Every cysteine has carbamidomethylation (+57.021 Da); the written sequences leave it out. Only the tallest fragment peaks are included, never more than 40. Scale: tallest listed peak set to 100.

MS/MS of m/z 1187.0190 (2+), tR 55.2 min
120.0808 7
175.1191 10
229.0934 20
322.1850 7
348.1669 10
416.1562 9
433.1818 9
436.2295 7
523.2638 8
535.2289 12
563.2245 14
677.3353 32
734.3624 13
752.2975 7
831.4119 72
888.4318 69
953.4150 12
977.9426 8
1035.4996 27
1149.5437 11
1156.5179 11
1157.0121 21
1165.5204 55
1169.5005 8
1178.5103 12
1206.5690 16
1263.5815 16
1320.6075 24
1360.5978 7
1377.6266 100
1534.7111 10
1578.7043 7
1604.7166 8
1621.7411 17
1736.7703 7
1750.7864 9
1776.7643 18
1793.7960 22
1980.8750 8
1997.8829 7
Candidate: GGNFGFGDSR(cit)GGGGNFGPGPGSNFR - confident, 99%
Modifications: citrullination on R10 | Chemical formula: C102H141N33O34 | Calculated mass: 2372.0319 Da | Share of listed intensity explained: 74% | Bond coverage: 20 of 24 | Protein: Heterogeneous nuclear ribonucleoproteins A2/B1 (HNRNPA2B1, P22626) | Taxon: Homo sapiens | Precursor neutral mass: 2372.023 Da | Stretches of unproven order: G1-N3, F6-G7, P20-G21
Peak annotations: 120.0808 = imm(F); 175.1191 = y1; 229.0934 = b3; 322.1850 = y2; 416.1562 = b5-NH3; 433.1818 = b5; 436.2295 = y3; 523.2638 = y4; 563.2245 = b6-NH3; 677.3353 = y6; 734.3624 = y7; 752.2975 = b8; 831.4119 = y8; 888.4318 = y9; 1035.4996 = y10; 1149.5437 = y11; 1178.5103 = parent-NH3²⁺; 1206.5690 = y12; 1263.5815 = y13; 1320.6075 = y14; 1360.5978 = y15-NH3; 1377.6266 = y15; 1534.7111 = y16; 1604.7166 = y17-NH3; 1621.7411 = y17; 1736.7703 = y18; 1980.8750 = y21-NH3; 1997.8829 = y21

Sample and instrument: The sample was prepared from Homo sapiens. Proteins were digested with trypsin. Note that fragmentation was by HCD.